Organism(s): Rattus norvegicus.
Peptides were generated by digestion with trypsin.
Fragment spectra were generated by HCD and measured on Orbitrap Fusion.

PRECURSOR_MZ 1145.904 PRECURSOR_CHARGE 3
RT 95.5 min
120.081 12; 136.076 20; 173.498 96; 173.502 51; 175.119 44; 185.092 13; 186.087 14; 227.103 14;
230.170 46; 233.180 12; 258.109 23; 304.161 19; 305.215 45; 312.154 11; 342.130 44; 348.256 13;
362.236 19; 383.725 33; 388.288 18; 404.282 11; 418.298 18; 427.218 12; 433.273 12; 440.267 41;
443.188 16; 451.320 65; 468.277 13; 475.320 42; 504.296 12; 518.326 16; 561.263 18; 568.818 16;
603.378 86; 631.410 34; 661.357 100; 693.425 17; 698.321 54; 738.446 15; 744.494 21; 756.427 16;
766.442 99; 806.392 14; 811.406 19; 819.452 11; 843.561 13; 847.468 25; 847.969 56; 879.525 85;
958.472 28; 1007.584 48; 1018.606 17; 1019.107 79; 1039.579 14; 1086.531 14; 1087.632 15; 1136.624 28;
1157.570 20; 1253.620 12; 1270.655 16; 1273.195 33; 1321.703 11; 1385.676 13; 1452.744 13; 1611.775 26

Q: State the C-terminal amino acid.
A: Arginine [R].

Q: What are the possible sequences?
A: (tmtpro)-GIQYLQEQGMLGTTPEDIAQFLHQEER [90%]

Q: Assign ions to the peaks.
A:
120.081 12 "immonium F"; 136.076 20 "immonium Y"; 173.498 96 "?"; 173.502 51 "?"; 175.119 44 "y1+"; 185.092 13 "?"; 186.087 14 "int. QG"; 227.103 14 "int. PE";
230.170 46 "?"; 233.180 12 "?"; 258.109 23 "int. QE"; 304.161 19 "y2+"; 305.215 45 "tag ion"; 312.154 11 "?"; 342.130 44 "int. PED"; 348.256 13 "?";
362.236 19 "b1+"; 383.725 33 "?"; 388.288 18 "?"; 404.282 11 "?"; 418.298 18 "?"; 427.218 12 "?"; 433.273 12 "?"; 440.267 41 "?";
443.188 16 "int. QEQG"; 451.320 65 "?"; 468.277 13 "?"; 475.320 42 "b2+"; 504.296 12 "?"; 518.326 16 "?"; 561.263 18 "y4+"; 568.818 16 "?";
603.378 86 "b3+"; 631.410 34 "?"; 661.357 100 "?"; 693.425 17 "?"; 698.321 54 "y5+"; 738.446 15 "a4+"; 744.494 21 "?"; 756.427 16 "?";
766.442 99 "b4+"; 806.392 14 "y13++"; 811.406 19 "y6+"; 819.452 11 "?"; 843.561 13 "?"; 847.468 25 "?"; 847.969 56 "?"; 879.525 85 "b5+";
958.472 28 "y7+"; 1007.584 48 "b6+"; 1018.606 17 "?"; 1019.107 79 "?"; 1039.579 14 "?"; 1086.531 14 "y8+"; 1087.632 15 "?"; 1136.624 28 "b7+";
1157.570 20 "y9+"; 1253.620 12 "y10-NH3+"; 1270.655 16 "y10+"; 1273.195 33 "?"; 1321.703 11 "b9+"; 1385.676 13 "y11+"; 1452.744 13 "b10+"; 1611.775 26 "y13+"

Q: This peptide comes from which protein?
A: Brefeldin A-inhibited guanine nucleotide-exchange protein 1 (Arfgef1, D4A631), residues 713 to 739; it is shared, with other genes numbering 1.

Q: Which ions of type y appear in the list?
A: y1, y2, y4, y5, y6, y7, y8, y9, y10, y11 and y13.

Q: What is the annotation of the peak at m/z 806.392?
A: m/z 806.392, ion y13++, the last 13 residues (PEDIAQFLHQEER), charge 2+.